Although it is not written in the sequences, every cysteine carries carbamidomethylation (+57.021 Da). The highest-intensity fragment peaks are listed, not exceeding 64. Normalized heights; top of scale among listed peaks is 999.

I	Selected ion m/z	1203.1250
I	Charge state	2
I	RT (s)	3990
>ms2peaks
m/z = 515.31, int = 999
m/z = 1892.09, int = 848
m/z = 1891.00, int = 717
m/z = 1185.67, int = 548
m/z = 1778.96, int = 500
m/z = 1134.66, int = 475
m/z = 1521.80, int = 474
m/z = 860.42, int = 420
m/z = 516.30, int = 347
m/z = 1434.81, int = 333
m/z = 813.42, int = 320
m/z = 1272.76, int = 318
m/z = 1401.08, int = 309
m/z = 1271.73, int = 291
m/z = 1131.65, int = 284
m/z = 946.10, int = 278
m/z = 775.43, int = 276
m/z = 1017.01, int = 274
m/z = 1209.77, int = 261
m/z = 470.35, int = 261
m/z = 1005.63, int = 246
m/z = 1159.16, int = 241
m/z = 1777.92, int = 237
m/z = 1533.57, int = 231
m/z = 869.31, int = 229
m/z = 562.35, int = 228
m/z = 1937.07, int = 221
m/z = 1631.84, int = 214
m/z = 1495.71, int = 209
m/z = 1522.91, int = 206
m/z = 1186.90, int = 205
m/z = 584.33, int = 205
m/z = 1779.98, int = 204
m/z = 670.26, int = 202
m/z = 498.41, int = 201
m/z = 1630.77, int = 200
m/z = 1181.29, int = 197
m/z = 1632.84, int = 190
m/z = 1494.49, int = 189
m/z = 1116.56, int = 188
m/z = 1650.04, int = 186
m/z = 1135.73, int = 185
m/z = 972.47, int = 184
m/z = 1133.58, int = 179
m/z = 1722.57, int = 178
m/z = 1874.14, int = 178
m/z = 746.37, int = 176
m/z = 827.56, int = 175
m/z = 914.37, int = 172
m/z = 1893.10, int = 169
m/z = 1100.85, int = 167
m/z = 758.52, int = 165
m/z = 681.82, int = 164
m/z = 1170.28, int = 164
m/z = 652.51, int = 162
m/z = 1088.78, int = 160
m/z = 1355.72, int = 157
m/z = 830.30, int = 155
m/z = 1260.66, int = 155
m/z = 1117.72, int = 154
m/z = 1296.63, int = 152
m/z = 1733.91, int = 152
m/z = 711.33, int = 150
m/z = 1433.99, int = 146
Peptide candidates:
* KASELVEQSWIEN(+0.98)DFIPTVAK (confidence 60%)
Neutral mass: 2404.235 Da
Annotated peaks: y5 515.31; b16 13C 1892.09; b16 1891.00; y10 1134.66; y5 13C 516.30; b11 1271.73; b16^2+ 946.10; y7 775.43; y9 1005.63; y15 or b15 1777.92; y5-NH3 498.41; b14 1630.77; y10 13C 1135.73; b9 972.47; y7-NH3 or b13^2+ 758.52

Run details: The specimen is from Cutibacterium granulosum DSM 20700. Digestion of the proteins employed trypsin. How were the spectra acquired? On Orbitrap Fusion Lumos, using CID. The fragment scans are low resolution (about ±0.5 m/z).